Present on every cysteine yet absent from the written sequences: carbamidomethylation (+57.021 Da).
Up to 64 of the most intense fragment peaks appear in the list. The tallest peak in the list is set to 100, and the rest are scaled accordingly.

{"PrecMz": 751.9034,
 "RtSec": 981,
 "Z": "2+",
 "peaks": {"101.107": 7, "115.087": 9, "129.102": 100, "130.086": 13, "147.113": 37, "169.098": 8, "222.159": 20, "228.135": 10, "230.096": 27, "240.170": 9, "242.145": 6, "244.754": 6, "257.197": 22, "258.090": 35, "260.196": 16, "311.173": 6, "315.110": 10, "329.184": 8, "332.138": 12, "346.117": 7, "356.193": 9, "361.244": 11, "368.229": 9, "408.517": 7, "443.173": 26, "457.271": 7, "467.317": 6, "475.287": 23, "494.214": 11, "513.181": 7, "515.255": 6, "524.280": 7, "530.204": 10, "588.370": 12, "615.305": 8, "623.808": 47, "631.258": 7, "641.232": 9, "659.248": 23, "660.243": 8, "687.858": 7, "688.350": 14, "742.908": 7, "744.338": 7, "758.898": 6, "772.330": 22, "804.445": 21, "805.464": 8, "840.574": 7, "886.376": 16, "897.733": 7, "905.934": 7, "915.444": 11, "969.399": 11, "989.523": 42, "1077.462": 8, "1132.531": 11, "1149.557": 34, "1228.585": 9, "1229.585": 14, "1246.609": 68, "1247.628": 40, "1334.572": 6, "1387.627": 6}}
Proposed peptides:
1. KKPCGQSEINTLK (0.99)
Formula: C63H111N19O21S | Calculated mass: 1501.7923 Da | Error: -0.0 ppm | Matched intensity: 66% | Precursor neutral mass: 1501.792 Da | Order not fixed by the main ion series: G5-Q6, S7-E8
Fragment annotation: 147.113 [y_1] | 260.196 [y_2] | 361.244 [y_3] | 475.287 [y_4] | 588.370 [y_5] | 804.445 [y_7] | 989.523 [y_9] | 1149.557 [y_10] | 1246.609 [y_11] | 623.808 [y_11++] | 687.858 [y_12++] | 257.197 [b_2] | 129.102 [y_1-H2O] | 130.086 [y_1-NH3] | 457.271 [y_4-H2O] | 1132.531 [y_10-NH3] | 1229.585 [y_11-NH3] | 240.170 [b_2-NH3] | 101.107 [a_1] | 228.135 [internal IN] | 230.096 [internal PC-CO] | 258.090 [internal PC] | 311.173 [internal INT-H2O] | 315.110 [internal PCG] | 329.184 [internal INT] | 346.117 [internal CGQ] | 443.173 [internal PCGQ] | 530.204 [internal PCGQS] | 659.248 [internal PCGQSE]

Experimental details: Conditions of this sample: run type: standard. Ions fragmented via HCD. The sample consists of synthetic peptides.